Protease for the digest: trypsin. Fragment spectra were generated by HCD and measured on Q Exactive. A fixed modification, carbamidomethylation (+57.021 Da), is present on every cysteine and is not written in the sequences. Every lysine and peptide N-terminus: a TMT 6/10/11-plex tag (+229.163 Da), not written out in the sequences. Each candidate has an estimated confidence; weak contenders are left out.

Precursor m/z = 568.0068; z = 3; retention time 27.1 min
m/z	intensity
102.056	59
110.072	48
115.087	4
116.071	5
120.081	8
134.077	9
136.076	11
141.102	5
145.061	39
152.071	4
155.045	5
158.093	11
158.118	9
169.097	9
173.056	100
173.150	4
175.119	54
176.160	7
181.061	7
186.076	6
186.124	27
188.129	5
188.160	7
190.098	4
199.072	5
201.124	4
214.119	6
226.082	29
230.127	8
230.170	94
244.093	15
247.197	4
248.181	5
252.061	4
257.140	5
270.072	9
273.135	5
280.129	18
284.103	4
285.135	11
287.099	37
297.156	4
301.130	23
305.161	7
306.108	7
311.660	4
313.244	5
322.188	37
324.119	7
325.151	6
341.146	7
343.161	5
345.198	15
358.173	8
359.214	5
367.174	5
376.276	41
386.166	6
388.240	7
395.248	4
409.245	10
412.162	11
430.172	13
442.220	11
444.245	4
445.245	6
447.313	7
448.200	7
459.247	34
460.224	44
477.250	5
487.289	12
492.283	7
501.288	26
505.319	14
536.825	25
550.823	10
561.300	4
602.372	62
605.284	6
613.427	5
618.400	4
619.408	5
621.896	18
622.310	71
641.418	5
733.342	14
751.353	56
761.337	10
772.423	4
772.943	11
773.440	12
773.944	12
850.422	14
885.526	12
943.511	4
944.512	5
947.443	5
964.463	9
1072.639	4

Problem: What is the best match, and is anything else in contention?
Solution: DDKPSVPEK, 99%

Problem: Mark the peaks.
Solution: 376.276 is y1, 505.319 is y2, 602.372 is y3, 885.526 is y6, 621.896 is y7^2, 345.198 is b1, 460.224 is b2, 409.245 is b3^2, 501.288 is b5^2, 550.823 is b6^2, 492.283 is b5-H2O^2, 102.056 is imm(E), 230.170 is tag ion